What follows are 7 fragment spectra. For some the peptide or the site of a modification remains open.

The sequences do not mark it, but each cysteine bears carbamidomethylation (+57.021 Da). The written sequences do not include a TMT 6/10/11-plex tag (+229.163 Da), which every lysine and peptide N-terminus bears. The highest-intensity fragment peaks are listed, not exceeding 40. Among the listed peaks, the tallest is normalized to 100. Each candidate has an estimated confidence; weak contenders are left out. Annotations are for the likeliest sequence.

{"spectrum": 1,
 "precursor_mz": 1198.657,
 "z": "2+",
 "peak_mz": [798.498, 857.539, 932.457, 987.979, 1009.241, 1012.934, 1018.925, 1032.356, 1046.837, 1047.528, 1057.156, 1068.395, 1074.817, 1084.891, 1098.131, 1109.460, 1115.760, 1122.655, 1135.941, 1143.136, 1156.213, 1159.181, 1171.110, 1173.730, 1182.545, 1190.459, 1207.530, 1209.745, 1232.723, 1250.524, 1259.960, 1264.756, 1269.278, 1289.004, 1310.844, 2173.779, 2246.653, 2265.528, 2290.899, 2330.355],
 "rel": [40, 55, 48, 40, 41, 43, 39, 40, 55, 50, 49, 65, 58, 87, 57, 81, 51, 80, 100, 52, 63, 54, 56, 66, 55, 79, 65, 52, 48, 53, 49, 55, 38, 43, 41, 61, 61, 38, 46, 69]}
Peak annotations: none
Assignment: no confident match

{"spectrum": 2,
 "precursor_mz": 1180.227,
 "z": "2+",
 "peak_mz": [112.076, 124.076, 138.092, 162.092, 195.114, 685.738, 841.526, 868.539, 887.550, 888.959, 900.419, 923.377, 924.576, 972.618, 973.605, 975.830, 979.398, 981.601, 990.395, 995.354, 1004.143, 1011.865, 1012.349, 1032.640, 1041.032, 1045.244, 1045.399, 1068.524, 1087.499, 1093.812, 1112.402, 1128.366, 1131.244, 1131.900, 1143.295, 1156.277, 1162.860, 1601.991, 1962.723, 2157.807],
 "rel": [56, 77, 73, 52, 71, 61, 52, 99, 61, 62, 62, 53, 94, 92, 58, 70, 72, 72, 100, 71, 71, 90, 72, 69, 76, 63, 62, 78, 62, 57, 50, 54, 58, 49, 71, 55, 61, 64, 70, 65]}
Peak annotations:
* 887.550 = b4-NH3
* 1032.640 = b5
Assignment: M(ox)VAKQHGKVVMAK [0.55]

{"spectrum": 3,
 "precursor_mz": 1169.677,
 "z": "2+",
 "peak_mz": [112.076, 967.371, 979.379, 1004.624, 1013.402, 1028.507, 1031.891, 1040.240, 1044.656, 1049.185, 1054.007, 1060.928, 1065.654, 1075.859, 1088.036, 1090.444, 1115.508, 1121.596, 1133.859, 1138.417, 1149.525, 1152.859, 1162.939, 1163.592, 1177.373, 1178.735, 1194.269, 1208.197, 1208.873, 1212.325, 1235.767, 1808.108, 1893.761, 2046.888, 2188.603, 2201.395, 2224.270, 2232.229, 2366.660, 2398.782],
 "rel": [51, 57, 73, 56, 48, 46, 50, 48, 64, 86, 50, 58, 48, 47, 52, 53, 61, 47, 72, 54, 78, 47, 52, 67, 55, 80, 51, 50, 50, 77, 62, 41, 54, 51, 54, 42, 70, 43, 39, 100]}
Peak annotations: none
Assignment: no reliable match

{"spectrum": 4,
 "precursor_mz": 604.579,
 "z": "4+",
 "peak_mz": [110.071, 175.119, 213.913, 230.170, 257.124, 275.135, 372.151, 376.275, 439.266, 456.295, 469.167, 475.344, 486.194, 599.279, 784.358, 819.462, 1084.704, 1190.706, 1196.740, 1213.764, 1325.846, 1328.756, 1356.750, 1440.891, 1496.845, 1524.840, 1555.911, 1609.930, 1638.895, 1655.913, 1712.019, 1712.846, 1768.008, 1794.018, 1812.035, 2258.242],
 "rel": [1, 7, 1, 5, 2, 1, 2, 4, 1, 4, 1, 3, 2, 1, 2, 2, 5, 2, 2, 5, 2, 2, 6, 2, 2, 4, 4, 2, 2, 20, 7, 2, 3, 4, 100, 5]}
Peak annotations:
* 175.119 = y1
* 230.170 = intact tag
* 1328.756 = y12
* 1712.846 = b15-H2O
Assignment: GTGPGACRTATPRMSVGQILR [0.60]

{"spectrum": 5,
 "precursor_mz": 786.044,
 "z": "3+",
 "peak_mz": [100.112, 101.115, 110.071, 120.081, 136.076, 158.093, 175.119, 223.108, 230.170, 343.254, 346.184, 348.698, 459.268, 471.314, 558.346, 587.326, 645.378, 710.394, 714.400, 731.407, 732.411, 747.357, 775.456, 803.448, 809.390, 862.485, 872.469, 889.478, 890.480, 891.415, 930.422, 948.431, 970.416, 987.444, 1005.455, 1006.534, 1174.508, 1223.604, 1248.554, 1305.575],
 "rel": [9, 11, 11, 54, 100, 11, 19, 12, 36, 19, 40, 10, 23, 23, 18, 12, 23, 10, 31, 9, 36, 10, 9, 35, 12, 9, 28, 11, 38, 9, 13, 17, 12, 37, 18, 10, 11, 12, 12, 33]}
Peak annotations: none
Assignment: none found

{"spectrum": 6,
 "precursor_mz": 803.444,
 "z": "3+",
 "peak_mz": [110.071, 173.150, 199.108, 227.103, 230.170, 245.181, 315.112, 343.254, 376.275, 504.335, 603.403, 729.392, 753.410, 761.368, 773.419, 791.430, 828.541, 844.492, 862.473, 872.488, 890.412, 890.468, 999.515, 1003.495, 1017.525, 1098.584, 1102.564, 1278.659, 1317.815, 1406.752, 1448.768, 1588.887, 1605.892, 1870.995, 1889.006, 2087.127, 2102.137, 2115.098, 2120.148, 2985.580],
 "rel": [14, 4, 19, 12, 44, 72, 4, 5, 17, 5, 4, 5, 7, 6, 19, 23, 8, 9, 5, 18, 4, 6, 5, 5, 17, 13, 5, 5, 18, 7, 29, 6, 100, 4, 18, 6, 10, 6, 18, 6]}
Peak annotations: none
Assignment: no confident match

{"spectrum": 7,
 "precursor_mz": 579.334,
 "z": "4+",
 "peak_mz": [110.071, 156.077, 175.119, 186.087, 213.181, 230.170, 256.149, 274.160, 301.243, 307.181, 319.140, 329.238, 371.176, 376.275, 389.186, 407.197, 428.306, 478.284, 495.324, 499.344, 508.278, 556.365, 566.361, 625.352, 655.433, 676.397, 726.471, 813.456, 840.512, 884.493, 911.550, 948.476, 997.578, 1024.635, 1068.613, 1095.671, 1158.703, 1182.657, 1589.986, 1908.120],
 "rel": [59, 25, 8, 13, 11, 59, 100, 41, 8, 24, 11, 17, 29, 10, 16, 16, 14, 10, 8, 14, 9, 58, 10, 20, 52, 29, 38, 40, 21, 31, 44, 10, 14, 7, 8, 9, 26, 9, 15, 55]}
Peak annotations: none
Assignment: no peptide assigned

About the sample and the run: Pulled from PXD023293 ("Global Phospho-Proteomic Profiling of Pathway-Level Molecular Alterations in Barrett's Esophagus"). organism=Homo sapiens. Digestion of the proteins employed trypsin. Data acquired on Q Exactive HF-X. These are deconvoluted peaks, so an ion of higher charge, the precursor included, can appear at its 1+ m/z.